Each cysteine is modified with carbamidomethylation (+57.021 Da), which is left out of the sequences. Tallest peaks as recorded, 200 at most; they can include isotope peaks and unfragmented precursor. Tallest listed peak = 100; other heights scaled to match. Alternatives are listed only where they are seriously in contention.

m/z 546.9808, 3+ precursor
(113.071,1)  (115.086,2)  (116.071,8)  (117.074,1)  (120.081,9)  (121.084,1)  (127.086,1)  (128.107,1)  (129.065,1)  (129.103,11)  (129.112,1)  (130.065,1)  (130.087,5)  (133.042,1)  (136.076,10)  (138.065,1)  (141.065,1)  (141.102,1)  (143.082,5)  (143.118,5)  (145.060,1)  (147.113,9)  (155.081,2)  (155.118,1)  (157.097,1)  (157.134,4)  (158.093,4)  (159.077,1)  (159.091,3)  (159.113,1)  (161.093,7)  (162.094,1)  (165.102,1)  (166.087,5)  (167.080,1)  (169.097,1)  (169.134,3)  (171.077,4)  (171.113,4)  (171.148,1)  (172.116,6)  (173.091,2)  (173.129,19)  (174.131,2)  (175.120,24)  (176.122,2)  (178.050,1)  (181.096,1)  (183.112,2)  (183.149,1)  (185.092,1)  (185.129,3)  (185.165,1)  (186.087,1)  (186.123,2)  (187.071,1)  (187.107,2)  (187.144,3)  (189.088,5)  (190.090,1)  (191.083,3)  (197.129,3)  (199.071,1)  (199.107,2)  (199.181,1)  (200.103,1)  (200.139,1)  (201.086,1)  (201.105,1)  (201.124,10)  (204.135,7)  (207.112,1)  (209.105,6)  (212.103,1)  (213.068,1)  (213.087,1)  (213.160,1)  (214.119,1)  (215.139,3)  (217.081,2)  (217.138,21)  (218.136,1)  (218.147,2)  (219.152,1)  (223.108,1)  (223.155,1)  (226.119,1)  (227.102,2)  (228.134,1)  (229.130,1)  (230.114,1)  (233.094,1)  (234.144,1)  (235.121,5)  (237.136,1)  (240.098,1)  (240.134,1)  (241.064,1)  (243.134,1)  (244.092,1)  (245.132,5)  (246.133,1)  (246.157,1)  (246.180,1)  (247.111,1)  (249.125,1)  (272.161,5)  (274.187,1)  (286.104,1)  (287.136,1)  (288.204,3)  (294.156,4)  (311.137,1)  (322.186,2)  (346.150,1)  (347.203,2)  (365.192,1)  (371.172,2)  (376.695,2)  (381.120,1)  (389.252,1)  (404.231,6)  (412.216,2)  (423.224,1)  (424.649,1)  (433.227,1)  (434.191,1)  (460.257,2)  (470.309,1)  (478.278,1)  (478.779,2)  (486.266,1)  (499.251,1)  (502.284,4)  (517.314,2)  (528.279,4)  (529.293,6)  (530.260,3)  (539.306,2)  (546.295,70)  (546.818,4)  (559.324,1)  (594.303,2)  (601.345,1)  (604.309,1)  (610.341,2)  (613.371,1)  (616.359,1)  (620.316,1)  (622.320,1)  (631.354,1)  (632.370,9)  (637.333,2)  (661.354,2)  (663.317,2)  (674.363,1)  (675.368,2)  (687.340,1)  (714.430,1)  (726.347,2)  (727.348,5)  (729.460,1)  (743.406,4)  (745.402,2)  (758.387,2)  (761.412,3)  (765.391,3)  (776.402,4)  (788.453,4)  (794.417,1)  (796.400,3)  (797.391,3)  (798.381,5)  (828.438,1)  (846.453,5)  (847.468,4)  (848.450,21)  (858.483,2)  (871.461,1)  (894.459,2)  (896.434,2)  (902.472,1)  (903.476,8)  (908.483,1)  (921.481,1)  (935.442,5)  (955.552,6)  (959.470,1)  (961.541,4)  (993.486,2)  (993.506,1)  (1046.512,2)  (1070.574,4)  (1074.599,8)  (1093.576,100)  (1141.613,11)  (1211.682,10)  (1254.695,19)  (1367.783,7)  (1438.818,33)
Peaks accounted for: 129.11 is immonium R, 158.09 is y1-NH3, 173.13 is a2, 174.13 is a2 iso1, 175.12 is y1, 176.12 is y1 iso1, 183.11 is b2-H2O, 201.12 is b2, 229.13 is y2-NH3, 246.16 is y2, 272.16 is b3, 517.31 is y5, 743.41 is y7, 1070.57 is y10, 1141.61 is y11, 1254.70 is y12, 1367.78 is y13, 1438.82 is y14
Candidate: TVAILAGNRPEALSAR - 99%
PTMs: none; Calculated monoisotopic mass: 1637.9213 Da; Precursor mass error: -0.4 ppm; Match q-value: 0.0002; Precursor neutral mass: 1637.921 Da

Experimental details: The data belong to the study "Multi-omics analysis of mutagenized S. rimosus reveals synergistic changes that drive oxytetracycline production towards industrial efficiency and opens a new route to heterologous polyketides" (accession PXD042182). The origin of the sample is Streptomyces rimosus subsp. rimosus. Experimental condition: material: cells. The protease here was trypsin. The spectra were recorded on Q Exactive HF. Fragments with a clear isotope pattern were recalculated as singly charged ions.